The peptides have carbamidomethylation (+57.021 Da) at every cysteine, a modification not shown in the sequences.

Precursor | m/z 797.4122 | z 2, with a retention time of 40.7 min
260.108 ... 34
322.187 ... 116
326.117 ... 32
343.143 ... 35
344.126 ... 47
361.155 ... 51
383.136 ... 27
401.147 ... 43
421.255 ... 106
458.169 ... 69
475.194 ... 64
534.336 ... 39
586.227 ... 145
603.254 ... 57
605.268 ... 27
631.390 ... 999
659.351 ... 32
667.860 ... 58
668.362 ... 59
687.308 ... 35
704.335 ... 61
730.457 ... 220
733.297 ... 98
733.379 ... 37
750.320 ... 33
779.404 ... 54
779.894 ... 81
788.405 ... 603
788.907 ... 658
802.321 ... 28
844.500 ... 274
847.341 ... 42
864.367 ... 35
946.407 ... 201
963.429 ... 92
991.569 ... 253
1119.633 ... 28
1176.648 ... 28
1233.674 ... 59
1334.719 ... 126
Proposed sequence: QMTGGQFNVPIVFR, probability 99%
Modifications: none
Theoretical neutral mass: 1592.8133 Da
Share of listed intensity explained: 93%
Neutral mass: 1592.810 Da
Peaks accounted for: b2 = 260.11; y2 = 322.19; b3-H2O = 343.14; b3-NH3 = 344.13; b3 = 361.16; b4-NH3 = 401.15; y3 = 421.26; b5-NH3 = 458.17; b5 = 475.19; y4 = 534.34; b6-NH3 = 586.23; b6 = 603.25; y5 = 631.39; y12-NH3 2+ = 659.35; y12 2+ = 667.86; y12 2+ 13C = 668.36; y6 = 730.46; b7-NH3 = 733.30; y13 2+ = 733.38; b7 = 750.32; precursor-H2O 2+ = 788.41; precursor-NH3 2+ = 788.91; y7 = 844.50; b8-NH3 = 847.34; b8 = 864.37; b9-NH3 = 946.41; b9 = 963.43; y8 = 991.57; y9 = 1119.63; y10 = 1176.65; y11 = 1233.67; y12 = 1334.72

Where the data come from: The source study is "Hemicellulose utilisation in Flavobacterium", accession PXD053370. This one is from Flavobacterium sp. F52. Conditions of this sample: strain: DSM2064 (UW101); material: whole cells; medium: minimal A medium with xyloglucan. The enzyme used for digestion was trypsin. The instrument was Orbitrap Fusion.